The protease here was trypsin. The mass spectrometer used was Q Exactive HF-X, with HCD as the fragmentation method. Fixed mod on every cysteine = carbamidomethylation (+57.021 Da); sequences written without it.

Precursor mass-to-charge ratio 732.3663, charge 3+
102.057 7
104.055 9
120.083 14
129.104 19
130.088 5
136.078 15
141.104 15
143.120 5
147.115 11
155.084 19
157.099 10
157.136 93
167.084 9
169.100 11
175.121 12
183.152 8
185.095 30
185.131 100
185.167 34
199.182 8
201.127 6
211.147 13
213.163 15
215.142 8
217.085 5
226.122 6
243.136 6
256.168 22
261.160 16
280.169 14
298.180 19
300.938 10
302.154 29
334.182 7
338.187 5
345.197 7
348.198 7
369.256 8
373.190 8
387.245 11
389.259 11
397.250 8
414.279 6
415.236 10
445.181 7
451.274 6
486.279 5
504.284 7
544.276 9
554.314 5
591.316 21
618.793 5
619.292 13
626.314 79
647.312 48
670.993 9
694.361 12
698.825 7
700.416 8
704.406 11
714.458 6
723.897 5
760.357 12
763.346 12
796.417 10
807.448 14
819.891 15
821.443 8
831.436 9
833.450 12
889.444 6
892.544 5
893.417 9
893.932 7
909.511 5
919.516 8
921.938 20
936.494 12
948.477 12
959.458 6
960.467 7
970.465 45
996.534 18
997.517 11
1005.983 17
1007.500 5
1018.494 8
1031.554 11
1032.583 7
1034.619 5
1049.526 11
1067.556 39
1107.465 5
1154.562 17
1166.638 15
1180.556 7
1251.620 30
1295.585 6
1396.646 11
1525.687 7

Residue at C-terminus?
Lysine, i.e. K.

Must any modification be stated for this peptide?
No, nothing to report.

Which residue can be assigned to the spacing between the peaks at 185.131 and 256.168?
The gap comes to 71.037. The residue that fits is alanine (A), residue mass 71.037.

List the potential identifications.
AIAPGFIETDMTDELSDKNK, probability 99%

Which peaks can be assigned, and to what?
102.057 immonium E, 104.055 immonium M, 120.083 immonium F, 129.104 y1-H2O, 130.088 y1-NH3, 147.115 y1, 157.136 a2, 185.131 b2, 226.122 int APG, 256.168 b3, 261.160 y2, 302.154 int PGF, 373.190 int APGF, 389.259 y3, 486.279 y4-H2O, 504.284 y4, 591.316 y5, 647.312 y17+++, 670.993 y18+++, 698.825 y12++, 704.406 y6, 763.346 y13++, 819.891 y14++, 833.450 y7, 893.417 y15++, 921.938 y16++, 948.477 y8, 959.458 b18-NH3++, 970.465 y17++, 997.517 b10-H2O, 1005.983 y18++, 1049.526 y9, 1180.556 y10, 1295.585 y11, 1396.646 y12, 1525.687 y13